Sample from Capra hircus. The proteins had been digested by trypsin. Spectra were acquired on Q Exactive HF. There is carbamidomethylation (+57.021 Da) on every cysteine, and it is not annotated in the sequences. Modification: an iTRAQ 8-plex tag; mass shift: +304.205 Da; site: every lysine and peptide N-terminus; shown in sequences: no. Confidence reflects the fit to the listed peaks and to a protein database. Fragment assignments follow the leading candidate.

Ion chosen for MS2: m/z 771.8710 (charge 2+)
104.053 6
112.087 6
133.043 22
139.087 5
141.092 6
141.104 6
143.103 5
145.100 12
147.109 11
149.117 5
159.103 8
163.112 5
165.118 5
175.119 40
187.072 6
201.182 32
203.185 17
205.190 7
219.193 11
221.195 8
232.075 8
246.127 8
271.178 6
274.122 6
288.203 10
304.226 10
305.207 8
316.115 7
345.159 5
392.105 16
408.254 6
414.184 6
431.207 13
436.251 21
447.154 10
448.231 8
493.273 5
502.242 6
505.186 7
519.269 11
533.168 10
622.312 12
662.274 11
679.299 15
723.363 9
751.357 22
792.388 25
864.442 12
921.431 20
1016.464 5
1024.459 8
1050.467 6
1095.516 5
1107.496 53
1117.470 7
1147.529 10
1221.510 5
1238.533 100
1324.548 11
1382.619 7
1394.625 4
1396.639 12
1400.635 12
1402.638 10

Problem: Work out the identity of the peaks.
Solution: 104.053 [M immonium] | 112.087 [R-17 immonium] | 133.043 [C(cam) immonium] | 175.119 [y1] | 187.072 [GE internal] | 232.075 [CA internal] | 246.127 [IC-28 internal] | 271.178 [y2-17] | 274.122 [IC internal] | 288.203 [y2] | 316.115 [GEE internal] | 345.159 [ICA internal] | 392.105 [CAC internal] | 408.254 [a1] | 431.207 [y3-17] | 436.251 [b1] | 448.231 [y3] | 493.273 [b2] | 502.242 [y4-17] | 505.186 [ICAC internal] | 519.269 [y4] | 622.312 [b3] | 662.274 [y5-17] | 679.299 [y5] | 723.363 [a4] | 751.357 [b4] | 792.388 [y6] | 864.442 [b5] | 921.431 [y7] | 1024.459 [b6] | 1050.467 [y8] | 1095.516 [b7] | 1107.496 [y9]

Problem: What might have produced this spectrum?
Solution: MGEEICACIR, secure, 99%

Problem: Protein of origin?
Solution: Medium-chain acyl-CoA ligase ACSF2, mitochondrial (ACSF2, A0A8C2SDH4), residues 582 to 591.

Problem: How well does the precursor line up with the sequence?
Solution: Theoretical m/z = 771.8726, thus error = -2.1 ppm.

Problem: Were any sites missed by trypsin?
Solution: None present.

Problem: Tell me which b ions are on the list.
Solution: b1, b2, b3, b4, b5, b6 and b7.